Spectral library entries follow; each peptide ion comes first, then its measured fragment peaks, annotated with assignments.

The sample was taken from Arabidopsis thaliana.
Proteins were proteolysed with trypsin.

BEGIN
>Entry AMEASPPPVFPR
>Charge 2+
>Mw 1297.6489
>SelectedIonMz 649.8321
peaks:
• 809.47 ... 100% (y_7)
• 896.50 ... 41% (y_8)
• 405.24 ... 30% (y_7(2+))
• 712.41 ... 24% (y_6)
• 967.53 ... 22% (y_9)
• 251.10 ... 22%
• 279.10 ... 19%
• 806.35 ... 18%
• 175.09 ... 18% (a_2)
• 356.71 ... 17% (y_6(2+))
• 203.09 ... 17% (b_2)
• 332.13 ... 16% (b_3)
• 1096.57 ... 15% (y_10)
• 919.43 ... 14%
• 615.36 ... 13% (y_5)
• 972.44 ... 10%
• 715.35 ... 9%
• 201.11 ... 9%
• 628.89 ... 8%
• 378.17 ... 8%
• 229.12 ... 8%
• 773.41 ... 8%
• 646.83 ... 7%
• 403.17 ... 7% (b_4)
• 173.11 ... 7%
• 669.29 ... 6%
• 1071.51 ... 6%
• 842.43 ... 6%
• 147.11 ... 6%
• 270.11 ... 6%
• 175.12 ... 5% (y_1)
• 272.17 ... 5% (y_2)
• 261.09 ... 5% (internal ME)
• 913.47 ... 5%
• 419.24 ... 4% (y_3)
• 1292.65 ... 4%
• 888.43 ... 4%
• 872.38 ... 4%
• 308.18 ... 4%
• 460.22 ... 4%
END
Assignment confidence: 0.99